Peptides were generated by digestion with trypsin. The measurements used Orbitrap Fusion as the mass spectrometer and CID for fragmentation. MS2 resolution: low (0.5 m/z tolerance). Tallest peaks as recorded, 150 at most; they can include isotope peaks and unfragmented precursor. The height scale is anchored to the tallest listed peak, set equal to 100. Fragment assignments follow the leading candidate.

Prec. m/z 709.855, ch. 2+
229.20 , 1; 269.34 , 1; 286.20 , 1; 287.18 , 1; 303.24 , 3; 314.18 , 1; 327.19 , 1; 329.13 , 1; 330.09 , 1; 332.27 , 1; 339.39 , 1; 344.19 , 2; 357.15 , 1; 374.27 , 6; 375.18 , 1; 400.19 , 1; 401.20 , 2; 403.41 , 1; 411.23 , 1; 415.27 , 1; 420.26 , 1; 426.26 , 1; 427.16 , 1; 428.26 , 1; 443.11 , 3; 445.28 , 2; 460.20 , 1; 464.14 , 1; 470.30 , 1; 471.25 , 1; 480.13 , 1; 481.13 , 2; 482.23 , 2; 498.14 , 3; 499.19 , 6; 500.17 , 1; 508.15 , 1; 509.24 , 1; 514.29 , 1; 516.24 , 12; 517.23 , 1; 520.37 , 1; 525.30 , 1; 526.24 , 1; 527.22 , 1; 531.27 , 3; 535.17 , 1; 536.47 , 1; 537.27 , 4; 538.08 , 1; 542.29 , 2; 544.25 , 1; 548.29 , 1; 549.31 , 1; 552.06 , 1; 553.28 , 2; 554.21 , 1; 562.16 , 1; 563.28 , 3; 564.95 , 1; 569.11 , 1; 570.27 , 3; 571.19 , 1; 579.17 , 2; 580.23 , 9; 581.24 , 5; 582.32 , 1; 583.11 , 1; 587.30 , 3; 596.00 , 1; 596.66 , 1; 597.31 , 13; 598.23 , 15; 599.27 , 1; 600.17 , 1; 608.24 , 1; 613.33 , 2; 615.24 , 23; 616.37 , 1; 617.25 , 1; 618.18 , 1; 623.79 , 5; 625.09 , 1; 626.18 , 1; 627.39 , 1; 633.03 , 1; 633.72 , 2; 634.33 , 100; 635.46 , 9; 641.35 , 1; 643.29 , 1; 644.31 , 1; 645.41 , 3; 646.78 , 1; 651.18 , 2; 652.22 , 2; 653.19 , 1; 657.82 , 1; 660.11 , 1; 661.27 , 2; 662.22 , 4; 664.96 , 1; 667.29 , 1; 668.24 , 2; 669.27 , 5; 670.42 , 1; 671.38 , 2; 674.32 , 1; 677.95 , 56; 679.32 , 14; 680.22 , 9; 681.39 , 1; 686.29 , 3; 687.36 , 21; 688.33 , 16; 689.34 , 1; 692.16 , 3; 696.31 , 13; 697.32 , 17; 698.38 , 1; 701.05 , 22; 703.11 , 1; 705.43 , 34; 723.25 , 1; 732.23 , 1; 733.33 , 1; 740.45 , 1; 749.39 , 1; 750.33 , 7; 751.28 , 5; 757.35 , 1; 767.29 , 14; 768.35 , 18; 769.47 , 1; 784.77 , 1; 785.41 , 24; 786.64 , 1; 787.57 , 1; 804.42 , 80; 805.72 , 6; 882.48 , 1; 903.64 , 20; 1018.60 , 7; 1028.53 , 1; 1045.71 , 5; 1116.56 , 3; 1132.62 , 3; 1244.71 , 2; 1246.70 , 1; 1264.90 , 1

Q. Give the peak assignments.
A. 303.24 = y(2); 374.27 = y(3); 537.27 = y(4); 634.33 = y(5); 705.43 = y(6); 804.42 = y(7); 903.64 = y(8); 1018.60 = y(9); 1132.62 = y(10); 623.79 = y(11)++; 401.20 = b(4); 516.24 = b(5); 615.24 = b(6); 785.41 = b(8); 1116.56 = b(11); 687.36 = y(6)-H2O; 498.14 = b(5)-H2O; 499.19 = b(5)-NH3; 597.31 = b(6)-H2O; 598.23 = b(6)-NH3; 696.31 = b(7)-H2O; 697.32 = b(7)-NH3; 767.29 = b(8)-H2O; 768.35 = b(8)-NH3; 587.30 = a(6); 686.29 = a(7); 701.05 = parent-H2O++; 375.18 = y(3) isotope; 500.17 = b(5)-NH3 isotope; 517.23 = b(5) isotope; 538.08 = y(4) isotope; 599.27 = b(6)-NH3 isotope; 635.46 = y(5) isotope; 698.38 = b(7)-NH3 isotope; 769.47 = b(8)-NH3 isotope

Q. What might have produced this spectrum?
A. ATNNDVVAPYAQR
Assignment confidence: secure
Runners-up: none in contention